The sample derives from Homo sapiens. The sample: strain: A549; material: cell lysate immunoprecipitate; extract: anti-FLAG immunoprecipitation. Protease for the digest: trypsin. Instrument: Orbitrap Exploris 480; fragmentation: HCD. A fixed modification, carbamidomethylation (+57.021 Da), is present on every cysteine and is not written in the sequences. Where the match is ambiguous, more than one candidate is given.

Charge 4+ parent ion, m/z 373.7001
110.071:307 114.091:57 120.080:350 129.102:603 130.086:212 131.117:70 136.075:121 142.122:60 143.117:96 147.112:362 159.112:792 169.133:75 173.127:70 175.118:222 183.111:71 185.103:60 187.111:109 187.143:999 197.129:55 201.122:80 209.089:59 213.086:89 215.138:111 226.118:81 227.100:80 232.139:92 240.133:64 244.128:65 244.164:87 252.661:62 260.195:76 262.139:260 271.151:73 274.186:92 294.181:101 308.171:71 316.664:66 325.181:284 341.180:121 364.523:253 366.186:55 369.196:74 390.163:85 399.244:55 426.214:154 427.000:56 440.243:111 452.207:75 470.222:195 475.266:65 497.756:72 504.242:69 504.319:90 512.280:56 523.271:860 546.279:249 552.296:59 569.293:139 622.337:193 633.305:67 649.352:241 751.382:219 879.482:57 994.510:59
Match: TLSVPDKEVPGHGR (firm)
Mods: none; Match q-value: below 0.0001; Protein: Holliday junction recognition protein (HJURP, Q8NCD3); Residues: 561-574; Precursor neutral mass: 1490.771 Da
What each peak is: y1 175.118, y2 232.139, y3 369.196, y3++ 185.103, y4 426.214, y5 523.271, y5++ 262.139, y6 622.337, y7 751.382, y8 879.482, y8++ 440.243, y9 994.510, y9++ 497.756, y10++ 546.279, y10+++ 364.523, b2 215.138, b2-H2O 197.129, a2 187.143, int LS-CO 173.127, int LS-H2O 183.111, int LS 201.122, int PD 213.086, int DK 244.128, int PDK 341.180, int PDKE 470.222, int PDKEV 569.293, imm(H) 110.071